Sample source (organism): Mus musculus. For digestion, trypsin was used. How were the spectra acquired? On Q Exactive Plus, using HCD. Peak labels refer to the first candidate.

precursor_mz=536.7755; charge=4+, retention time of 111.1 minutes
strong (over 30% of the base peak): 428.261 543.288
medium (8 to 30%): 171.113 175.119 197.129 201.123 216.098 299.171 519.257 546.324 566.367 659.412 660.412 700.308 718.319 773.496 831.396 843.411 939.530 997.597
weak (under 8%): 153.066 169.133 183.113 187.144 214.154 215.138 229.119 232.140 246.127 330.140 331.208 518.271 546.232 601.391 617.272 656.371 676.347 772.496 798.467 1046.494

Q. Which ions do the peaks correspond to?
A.
175.119,y1+ +R
232.140,y2+ +G
331.208,y3+ +V
428.261,y4+ +P
543.288,y5+ +D
656.371,y6+ +I
546.232,b5+
617.272,b6+ +A
718.319,b7+ +T
831.396,b8+ +L
1046.494,b10+ +SQ
183.113,b2-NH3+
700.308,b7-H2O+
169.133,internal-PV-CO
187.144,internal-TL-CO
197.129,internal-PV
201.123,internal-LS
215.138,internal-TL
216.098,internal-SQ
229.119,internal-ID
330.140,internal-TNN

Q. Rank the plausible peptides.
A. KAC(cam)ADATLSQITNNIDPVGR [confident]
Likely co-fragmented peptide: GLQILGQTLK [z=2] - b2+ 171.113, b3+ 299.171, y5+ 546.324, y6+ 659.412, y7+ 772.496